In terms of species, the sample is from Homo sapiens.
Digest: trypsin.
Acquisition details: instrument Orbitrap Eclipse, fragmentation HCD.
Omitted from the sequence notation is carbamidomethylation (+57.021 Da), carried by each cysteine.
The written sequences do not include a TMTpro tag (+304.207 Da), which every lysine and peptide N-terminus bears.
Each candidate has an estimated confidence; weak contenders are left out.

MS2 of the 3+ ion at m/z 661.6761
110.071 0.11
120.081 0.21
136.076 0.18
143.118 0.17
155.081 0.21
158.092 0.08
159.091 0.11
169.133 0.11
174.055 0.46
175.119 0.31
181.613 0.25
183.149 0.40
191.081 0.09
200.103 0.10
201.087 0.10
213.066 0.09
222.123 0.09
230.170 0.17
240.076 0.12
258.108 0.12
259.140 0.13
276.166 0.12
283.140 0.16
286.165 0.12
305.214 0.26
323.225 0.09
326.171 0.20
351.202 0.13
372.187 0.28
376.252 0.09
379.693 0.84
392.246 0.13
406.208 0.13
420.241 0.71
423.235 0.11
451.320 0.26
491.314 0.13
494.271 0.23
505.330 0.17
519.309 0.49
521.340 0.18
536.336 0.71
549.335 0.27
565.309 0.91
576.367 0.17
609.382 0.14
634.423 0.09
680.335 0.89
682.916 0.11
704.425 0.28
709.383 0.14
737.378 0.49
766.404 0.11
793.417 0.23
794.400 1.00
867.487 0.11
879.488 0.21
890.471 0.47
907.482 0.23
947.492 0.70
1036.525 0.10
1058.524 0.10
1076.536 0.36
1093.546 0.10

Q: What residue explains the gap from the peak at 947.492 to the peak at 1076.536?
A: Gap of 129.044 observed, consistent with residue mass 129.043 for glutamate (E).

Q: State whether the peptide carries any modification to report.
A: Yes. Modification entry: dioxidation on W3.

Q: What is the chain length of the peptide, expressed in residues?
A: Peptide length = 15 residues.

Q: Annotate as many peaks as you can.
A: [(175.119, "y1"), (276.166, "y2"), (423.235, "y3"), (494.271, "y4"), (565.309, "y5"), (680.335, "y6"), (793.417, "y7"), (890.471, "y8"), (947.492, "y9"), (1076.536, "y10"), (420.241, "b1"), (519.309, "b2"), (737.378, "b3"), (794.400, "b4"), (907.482, "b5"), (1036.525, "b6"), (1093.546, "b7"), (158.092, "y1-NH3"), (259.140, "y2-NH3"), (406.208, "y3-NH3"), (1058.524, "y10-H2O"), (392.246, "a1"), (491.314, "a2"), (709.383, "a3"), (766.404, "a4"), (879.488, "a5"), (155.081, "GP internal"), (258.108, "DAA internal"), (326.171, "PID internal"), (120.081, "imm. F"), (159.091, "imm. W"), (305.214, "cleaved tag")]

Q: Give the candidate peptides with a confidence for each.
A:
1) DVW[Dioxidation]GIEGPIDAAFTR, probability 0.90

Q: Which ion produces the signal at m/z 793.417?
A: The ion observed at m/z 793.417 is y7. It represents the last 7 residues (IDAAFTR), charge 1+.

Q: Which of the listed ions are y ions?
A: y1, y2, y3, y4, y5, y6, y7, y8, y9 and y10.